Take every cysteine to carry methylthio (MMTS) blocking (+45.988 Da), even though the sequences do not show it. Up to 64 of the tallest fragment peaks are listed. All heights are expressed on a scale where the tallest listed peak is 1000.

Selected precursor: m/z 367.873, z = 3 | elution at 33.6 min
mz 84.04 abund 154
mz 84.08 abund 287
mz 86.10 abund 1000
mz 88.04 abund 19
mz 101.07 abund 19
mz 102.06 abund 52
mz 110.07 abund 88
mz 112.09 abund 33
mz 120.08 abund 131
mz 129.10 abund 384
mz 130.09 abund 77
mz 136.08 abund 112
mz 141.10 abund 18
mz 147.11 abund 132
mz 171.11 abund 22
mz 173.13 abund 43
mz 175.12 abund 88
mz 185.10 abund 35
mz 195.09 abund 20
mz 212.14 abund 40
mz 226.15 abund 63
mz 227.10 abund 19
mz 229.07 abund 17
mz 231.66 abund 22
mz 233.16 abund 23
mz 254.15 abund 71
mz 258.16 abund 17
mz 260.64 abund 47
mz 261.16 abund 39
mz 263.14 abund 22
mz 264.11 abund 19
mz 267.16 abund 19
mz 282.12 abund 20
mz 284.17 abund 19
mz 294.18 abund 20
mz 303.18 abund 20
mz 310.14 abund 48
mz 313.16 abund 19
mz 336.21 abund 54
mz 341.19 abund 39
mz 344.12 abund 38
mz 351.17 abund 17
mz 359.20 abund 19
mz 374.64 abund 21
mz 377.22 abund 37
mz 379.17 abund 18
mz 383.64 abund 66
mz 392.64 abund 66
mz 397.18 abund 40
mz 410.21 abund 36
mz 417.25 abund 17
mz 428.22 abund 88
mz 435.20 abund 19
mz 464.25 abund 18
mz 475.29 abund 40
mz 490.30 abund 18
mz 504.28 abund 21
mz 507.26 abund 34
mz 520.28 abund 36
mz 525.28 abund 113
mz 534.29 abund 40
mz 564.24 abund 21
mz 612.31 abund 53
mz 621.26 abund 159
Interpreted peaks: 147.11 is y1, 284.17 is y2, 341.19 is y3, 428.22 is y4, 525.28 is y5, 263.14 is y5++, 612.31 is y6, 377.22 is b3, 490.30 is b4, 129.10 is y1-H2O, 130.09 is y1-NH3, 410.21 is y4-H2O, 507.26 is y5-H2O, 212.14 is b2-H2O, 359.20 is b3-H2O, 195.09 is internal-GH, 233.16 is internal-FL-CO, 261.16 is internal-FL, 264.11 is internal-SGH-H2O, 282.12 is internal-SGH, 379.17 is internal-PSGH, 84.08 is imm. K-NH3, 86.10 is imm. L/I, 110.07 is imm. H, 120.08 is imm. F
Proposed peptides: {"TKFLSPSGHK": "99%"}
Chemical formula: C50H80N14O14 | Calculated monoisotopic mass: 1100.5978 Da | Taxon: Saccharomyces cerevisiae | Order not shown by the fragments: T1-F3

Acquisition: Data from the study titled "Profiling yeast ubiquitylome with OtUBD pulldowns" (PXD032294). Source organism: Saccharomyces cerevisiae. Experimental condition: material: whole cell lysate, affinity pulldown eluate; medium: YPD; time: mid-exponential phase. Digestion: trypsin. Recorded on Q Exactive.